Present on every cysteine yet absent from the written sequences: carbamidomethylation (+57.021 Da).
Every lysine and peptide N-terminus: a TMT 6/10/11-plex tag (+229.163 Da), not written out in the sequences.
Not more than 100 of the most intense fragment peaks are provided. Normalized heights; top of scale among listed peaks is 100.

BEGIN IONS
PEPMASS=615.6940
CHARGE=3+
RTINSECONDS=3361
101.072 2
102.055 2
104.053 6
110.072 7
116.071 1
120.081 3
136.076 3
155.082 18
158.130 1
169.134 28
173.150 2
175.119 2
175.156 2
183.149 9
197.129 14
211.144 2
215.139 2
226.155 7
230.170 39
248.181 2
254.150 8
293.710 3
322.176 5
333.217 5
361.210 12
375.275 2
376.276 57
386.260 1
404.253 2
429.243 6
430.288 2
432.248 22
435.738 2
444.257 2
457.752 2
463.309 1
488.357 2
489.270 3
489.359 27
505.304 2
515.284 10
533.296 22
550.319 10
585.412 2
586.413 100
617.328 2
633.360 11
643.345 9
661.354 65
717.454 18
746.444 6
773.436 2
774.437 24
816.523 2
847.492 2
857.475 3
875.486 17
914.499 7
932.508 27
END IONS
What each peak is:
376.28	y1 +K
489.36	y2 +I
586.41	y3 +P
293.71	y3^2
717.45	y4 +M
816.52	y5 +V
361.21	b1 +M
432.25	b2 +A
533.30	b3 +T
661.35	b4 +Q
774.44	b5 +L
875.49	b6 +T
932.51	b7 +G
515.28	b3-H2O
643.35	b4-H2O
857.48	b6-H2O
914.50	b7-H2O
333.22	a1
404.25	a2
505.30	a3
633.36	a4
746.44	a5
847.49	a6
155.08	int. GP
169.13	int. PV-CO
183.15	int. PI-CO
197.13	int. PV
211.14	int. PI
215.14	int. LT
254.15	int. GPV
101.07	immonium Q
104.05	immonium M
230.17	tag ion
Possible identities:
1) MATQLTGPVMPIK [confident]
PTMs: only the fixed ones; Formula: C77[13C]8H147N17[15N]2O21S2; Backbone bonds with an ion: 12 of 12; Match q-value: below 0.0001; Taxon: Danio rerio

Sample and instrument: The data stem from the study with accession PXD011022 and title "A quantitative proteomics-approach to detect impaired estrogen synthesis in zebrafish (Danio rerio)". The analysed material came from Danio rerio. Conditions of this sample: material: testis; time: 21 days exposure. Digest: trypsin. Data acquired on Q Exactive.